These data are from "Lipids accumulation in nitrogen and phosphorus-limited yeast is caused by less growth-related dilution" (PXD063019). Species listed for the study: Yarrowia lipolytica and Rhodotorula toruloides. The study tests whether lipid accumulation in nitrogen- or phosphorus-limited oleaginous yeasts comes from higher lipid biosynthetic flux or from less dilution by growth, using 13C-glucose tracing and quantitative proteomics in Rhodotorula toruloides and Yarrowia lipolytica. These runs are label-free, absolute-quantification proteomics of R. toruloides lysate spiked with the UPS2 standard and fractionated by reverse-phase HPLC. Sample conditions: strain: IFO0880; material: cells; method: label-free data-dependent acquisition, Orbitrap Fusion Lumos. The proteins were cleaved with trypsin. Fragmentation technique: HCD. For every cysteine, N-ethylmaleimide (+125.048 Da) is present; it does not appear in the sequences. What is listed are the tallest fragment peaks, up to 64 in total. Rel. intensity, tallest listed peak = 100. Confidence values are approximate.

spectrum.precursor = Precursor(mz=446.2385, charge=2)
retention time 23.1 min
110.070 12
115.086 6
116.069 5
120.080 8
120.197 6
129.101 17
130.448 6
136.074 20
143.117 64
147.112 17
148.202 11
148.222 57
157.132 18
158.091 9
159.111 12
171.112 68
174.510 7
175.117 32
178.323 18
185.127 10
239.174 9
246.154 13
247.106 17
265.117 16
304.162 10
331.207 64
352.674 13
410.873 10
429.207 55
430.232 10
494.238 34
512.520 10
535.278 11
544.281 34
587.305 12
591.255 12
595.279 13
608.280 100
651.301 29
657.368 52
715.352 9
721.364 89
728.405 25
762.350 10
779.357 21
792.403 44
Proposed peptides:
- VALNTM[Oxidation]AR (confidence 99%)
Modifications: oxidation on M6
Elemental formula: C36H66N12O12S
Share of listed intensity explained: 55%
Bonds covered: 6 of 7
Order taken from the database: T5-M6
Fragment ions: 143.117 = a2, 157.132 = int. AL-CO, 158.091 = y1-NH3, 171.112 = b2, 175.117 = y1, 185.127 = int. AL, 246.154 = y2, 352.674 = y6-NH3++, 494.238 = y4, 544.281 = y5-CH4SO, 591.255 = y5-NH3, 608.280 = y5, 657.368 = y6-CH4SO, 721.364 = y6, 728.405 = y7-CH4SO, 792.403 = y7